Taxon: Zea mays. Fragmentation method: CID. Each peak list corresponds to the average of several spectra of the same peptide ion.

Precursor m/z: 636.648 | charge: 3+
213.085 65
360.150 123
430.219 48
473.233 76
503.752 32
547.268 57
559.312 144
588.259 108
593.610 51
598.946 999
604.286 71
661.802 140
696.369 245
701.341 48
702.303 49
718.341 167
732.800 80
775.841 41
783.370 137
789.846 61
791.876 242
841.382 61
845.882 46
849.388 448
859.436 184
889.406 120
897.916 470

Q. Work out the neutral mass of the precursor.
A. Evaluating 3 × (m/z − 1.00728) gives 1906.922 Da.

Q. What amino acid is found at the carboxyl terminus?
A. K = lysine.

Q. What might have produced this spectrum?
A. IPDFLDNSFYHNNLAK
Match confidence: 0.99
Lower-ranked matches: none found

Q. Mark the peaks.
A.
y15^3+	598.95
y15^2+	897.92
y14^2+	849.39
y6	696.37
y13^2+	791.88
y7	859.44
y12^2+	718.34
y5	559.31
y11^2+	661.80
int(PDF)	360.15
y15-NH3^2+	889.41
int(PDFLD)	588.26
b4	473.23
y10^2+	604.29
int(PD)	213.09
y9^2+	547.27
int(PDFLDN)	702.30
b6	701.34
y7^2+	430.22
b14^2+	845.88
y8^2+	503.75